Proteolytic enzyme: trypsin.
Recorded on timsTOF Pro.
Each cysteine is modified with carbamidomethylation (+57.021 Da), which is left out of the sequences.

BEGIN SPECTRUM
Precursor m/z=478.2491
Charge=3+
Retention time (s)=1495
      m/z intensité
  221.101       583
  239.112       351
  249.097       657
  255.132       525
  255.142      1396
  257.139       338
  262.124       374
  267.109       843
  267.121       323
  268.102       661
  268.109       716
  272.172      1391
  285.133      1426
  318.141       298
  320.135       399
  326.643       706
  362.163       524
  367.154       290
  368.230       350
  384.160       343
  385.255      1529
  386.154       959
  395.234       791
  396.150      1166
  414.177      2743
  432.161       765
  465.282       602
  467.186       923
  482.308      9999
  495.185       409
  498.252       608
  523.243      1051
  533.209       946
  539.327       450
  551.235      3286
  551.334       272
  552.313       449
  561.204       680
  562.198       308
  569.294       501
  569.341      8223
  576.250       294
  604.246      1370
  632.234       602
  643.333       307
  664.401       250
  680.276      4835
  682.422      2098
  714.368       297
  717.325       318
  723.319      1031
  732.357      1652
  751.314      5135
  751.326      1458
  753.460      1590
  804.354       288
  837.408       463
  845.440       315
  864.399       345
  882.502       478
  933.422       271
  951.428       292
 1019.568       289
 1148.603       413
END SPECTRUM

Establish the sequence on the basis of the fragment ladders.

The precursor at m/z 478.2491 with charge 3+ has a neutral mass of 1431.725 Da.

y ladder as read from the C-terminus, with water plus a proton (19.018) as the base:
y2 272.172: +253.154 = maybe P + R; order not shown
y3 385.255: +113.083 = L/I
y4 482.308: +97.053 = P
y5 569.341: +87.033 = S
y6 682.422: +113.081 = L/I
y7 753.460: +71.038 = A
y8 882.502: +129.042 = E
y9 1019.568: +137.066 = H
y10 1148.603: +129.035 = E
Subtracting the last y ion from MH+: 284.13 = maybe F + H; order not shown

Starting from a proton (1.007), the b series reads from the N-terminus:
b2 285.133: +284.126 = maybe F + H; order not shown
b3 414.177: +129.044 = E
b4 551.235: +137.058 = H
b5 680.276: +129.041 = E
b6 751.314: +71.038 = A
b7 864.399: +113.085 = L/I
b8 951.428: +87.029 = S

From these steps alone: [284.126 Da]EHEALSPL[253.154 Da]. L stands for leucine or isoleucine, which have the same mass.

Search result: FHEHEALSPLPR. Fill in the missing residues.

284.126: FH, 284.127 by calculation
253.154: PR, 253.154 by calculation
The whole peptide comes to 1431.726 Da, against 1431.725 measured.

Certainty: near certain
Peak identities:
y2 +PR 272.172
y3 +L 385.255
y4 +P 482.308
y5 +S 569.341
y6 +L 682.422
y7 +A 753.460
y8 +E 882.502
y9 +H 1019.568
y10 +E 1148.603
y11++ +H 643.333
b2 +FH 285.133
b3 +E 414.177
b4 +H 551.235
b5 +E 680.276
b6 +A 751.314
b7 +L 864.399
b8 +S 951.428
y2-NH3 255.142
y3-NH3 368.230
y4-NH3 465.282
y5-H2O 551.334
y5-NH3 552.313
b2-H2O 267.121
b6-H2O++ 367.154
b8-H2O 933.422
a2 257.139
a4 523.243
a6 723.319
internal-HE-CO 239.112
internal-HE-H2O 249.097
internal-HE 267.109
internal-EHE 396.150
internal-EHEA 467.186
internal-HEHE 533.209